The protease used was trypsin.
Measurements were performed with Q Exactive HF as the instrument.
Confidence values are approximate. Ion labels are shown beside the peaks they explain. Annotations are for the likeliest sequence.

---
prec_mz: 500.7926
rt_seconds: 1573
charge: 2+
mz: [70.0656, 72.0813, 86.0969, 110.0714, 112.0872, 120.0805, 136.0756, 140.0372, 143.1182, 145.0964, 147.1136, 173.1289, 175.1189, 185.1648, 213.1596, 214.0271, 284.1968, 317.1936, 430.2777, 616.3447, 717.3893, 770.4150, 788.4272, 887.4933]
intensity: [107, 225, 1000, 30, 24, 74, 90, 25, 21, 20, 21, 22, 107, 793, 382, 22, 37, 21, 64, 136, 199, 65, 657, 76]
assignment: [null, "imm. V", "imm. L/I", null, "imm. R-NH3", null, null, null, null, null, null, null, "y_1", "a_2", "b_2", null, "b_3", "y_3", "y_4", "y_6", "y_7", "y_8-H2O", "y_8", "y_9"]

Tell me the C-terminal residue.
The residue is arginine (R).

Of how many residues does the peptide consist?
A total of 10 residues.

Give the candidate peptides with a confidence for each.
IVATGELAAR
Chance of being right: 99%
Other candidates: none in contention

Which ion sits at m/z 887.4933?
The ion y_9 accounts for m/z 887.4933: the last 9 residues (VATGELAAR), charge 1+.